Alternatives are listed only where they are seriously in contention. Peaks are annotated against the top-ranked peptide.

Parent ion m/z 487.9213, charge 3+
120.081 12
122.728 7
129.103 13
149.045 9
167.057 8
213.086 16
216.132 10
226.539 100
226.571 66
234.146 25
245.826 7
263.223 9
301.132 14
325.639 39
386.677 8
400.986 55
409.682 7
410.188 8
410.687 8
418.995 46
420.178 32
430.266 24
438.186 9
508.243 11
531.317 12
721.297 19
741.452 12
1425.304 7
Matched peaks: 234.15 [y2 +SK], 430.27 [y4 +PV], 531.32 [y5 +T], 741.45 [y7 +PI], 301.13 [b2 +HY], 438.19 [b3 +H], 325.64 [b5 2+ +PD], 721.30 [b6 +A], 409.68 [b7 2+ +P], 129.10 [y1-H2O], 216.13 [y2-H2O], 420.18 [b3-H2O], 410.19 [a3]
Best match: HYHPDAPITPVSK [secure, 99%]
Modified residues: none
Precursor mass error: +0.6 ppm
Backbone bonds with an ion: 8 of 12
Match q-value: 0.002
From protein: ABC transporter substrate-binding protein (NA23_07540, A0AAI8CMT4)
Position in protein: 266-278
Protein's organism: Fervidobacterium islandicum
Measured neutral mass: 1460.742 Da
Termini: one end was not made by the enzyme

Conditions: Sample from Fervidobacterium islandicum. Experimental condition: strain: H-21; genome: CP126499. Protein cleavage by trypsin. MS used: Orbitrap Exploris 480.